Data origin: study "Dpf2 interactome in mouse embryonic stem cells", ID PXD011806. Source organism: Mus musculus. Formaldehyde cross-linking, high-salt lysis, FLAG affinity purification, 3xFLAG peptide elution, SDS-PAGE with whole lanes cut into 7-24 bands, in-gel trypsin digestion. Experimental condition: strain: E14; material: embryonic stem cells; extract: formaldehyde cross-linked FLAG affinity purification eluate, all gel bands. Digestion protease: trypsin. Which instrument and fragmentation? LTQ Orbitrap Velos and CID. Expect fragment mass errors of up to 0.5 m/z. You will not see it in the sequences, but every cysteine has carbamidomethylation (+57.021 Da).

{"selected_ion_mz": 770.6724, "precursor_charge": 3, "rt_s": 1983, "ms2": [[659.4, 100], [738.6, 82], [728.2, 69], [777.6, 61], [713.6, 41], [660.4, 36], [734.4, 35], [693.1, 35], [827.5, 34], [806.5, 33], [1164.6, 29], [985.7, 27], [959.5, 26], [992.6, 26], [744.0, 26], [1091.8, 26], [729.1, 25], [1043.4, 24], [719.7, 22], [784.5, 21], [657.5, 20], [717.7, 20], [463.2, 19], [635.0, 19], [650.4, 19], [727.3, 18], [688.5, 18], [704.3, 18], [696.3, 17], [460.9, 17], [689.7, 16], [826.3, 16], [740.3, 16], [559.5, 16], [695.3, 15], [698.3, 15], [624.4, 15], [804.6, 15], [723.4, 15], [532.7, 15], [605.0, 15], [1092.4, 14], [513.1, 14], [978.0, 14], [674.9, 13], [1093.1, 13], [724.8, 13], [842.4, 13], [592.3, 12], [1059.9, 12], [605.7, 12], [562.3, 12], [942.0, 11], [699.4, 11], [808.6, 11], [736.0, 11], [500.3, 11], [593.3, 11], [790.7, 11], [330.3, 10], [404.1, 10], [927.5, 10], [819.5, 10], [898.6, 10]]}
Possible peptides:
* GAPDPRVDDDS(+79.97)LGEFPVSNSR, probability 80%
Neutral mass: 2308.995 Da
Peaks accounted for:
463.2  y4
562.3  y5 +V
659.4  y6 +P
806.5  y7 +F
992.6  y9 +GE
985.7  y17 2+
1091.8  y19 2+ +PD
728.2  y19 3+
808.6  b8
688.5  b13 2+
777.6  b15-H3PO4 2+
826.3  b15 2+ or b16-H3PO4 2+
660.4  y6 iso1